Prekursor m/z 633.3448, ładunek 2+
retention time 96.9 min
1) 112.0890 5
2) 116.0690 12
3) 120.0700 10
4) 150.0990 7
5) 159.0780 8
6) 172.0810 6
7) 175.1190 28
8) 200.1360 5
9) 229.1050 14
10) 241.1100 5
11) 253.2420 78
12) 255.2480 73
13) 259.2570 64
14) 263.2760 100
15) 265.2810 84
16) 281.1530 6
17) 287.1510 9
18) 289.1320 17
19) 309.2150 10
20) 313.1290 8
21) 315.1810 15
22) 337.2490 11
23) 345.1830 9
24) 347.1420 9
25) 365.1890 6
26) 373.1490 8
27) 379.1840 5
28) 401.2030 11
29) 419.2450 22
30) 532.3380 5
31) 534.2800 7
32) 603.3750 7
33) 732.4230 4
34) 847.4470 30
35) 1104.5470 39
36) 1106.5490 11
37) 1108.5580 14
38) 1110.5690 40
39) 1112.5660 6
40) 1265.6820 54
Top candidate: (+304.21)-NLAEDIMR
Posterior probability: 65%
Neutral mass: 1264.675 Da
Annotated peaks: 175.12: y1, 289.13: y2-NH3, 419.25: y3, 532.34: b2, 534.28: y4, 603.38: b3, 732.42: b4, 847.45: b5, 1265.68: prec

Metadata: Sample: Cricetulus griseus. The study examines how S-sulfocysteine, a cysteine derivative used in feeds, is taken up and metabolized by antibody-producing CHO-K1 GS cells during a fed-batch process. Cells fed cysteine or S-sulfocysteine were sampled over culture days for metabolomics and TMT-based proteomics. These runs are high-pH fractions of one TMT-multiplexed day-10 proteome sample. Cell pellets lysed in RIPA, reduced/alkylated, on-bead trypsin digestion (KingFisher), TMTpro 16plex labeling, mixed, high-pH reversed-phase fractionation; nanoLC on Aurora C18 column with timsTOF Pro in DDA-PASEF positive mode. The sample: run type: fraction series; strain: CHO-K1 GS; material: cells; extract: tryptic peptides, high pH reversed-phase fraction; fraction: fraction 2. Peptides were generated by digestion with trypsin. The peptides were measured on timsTOF Pro.